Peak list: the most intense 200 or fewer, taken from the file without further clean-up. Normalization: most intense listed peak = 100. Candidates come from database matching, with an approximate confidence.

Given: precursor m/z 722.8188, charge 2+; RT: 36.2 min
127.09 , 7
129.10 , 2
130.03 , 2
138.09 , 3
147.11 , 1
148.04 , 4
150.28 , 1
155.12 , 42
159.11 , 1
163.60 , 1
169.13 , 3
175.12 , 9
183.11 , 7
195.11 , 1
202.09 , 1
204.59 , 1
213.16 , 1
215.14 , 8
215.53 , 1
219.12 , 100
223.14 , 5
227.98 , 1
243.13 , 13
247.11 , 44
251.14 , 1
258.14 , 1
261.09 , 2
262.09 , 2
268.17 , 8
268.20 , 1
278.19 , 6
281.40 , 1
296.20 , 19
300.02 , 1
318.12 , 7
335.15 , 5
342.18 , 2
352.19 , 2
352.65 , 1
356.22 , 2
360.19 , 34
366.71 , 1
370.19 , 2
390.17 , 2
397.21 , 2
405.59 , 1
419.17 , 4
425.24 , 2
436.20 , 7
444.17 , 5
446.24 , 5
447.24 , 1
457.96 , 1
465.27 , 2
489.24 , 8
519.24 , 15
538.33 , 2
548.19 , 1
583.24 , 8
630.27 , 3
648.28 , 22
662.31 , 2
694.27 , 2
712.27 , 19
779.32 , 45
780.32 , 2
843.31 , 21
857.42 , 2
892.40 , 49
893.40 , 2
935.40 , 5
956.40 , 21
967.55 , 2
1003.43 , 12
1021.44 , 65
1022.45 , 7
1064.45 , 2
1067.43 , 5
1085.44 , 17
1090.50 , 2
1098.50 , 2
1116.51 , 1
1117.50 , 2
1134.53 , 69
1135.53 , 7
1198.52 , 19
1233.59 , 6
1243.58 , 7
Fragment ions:
175.12: y1 +R
335.15: y2 +C(cam)
436.20: y3 +T
583.24: y4 +M(ox)
712.27: y5 +E
843.31: y6 +M
956.40: y7 +L
1085.44: y8 +E
1198.52: y9 +L
247.11: b2 +M(ox)V
360.19: b3 +L
489.24: b4 +E
318.12: y2-NH3
419.17: y3-NH3
519.24: y4-CH4SO
648.28: y5-CH4SO
694.27: y5-H2O
779.32: y6-CH4SO
892.40: y7-CH4SO
1021.44: y8-CH4SO
1067.43: y8-H2O
1134.53: y9-CH4SO
1233.59: y10-CH4SO
183.11: b2-CH4SO
296.20: b3-CH4SO
342.18: b3-H2O
425.24: b4-CH4SO
538.33: b5-CH4SO
219.12: a2
356.22: int. LEL
780.32: y6-CH4SO iso1
893.40: y7-CH4SO iso1
1022.45: y8-CH4SO iso1
1135.53: y9-CH4SO iso1
Candidate: M(ox)VLELMEM(ox)TC(cam)R (confidence 99%)
Chemical formula: C57H101N15O20S4
Precursor mass error: +0.0 ppm
Measured neutral mass: 1443.623 Da
Stretches of unproven order: M1-V2

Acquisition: For digestion, trypsin was used. Instrument for these spectra: Orbitrap Fusion.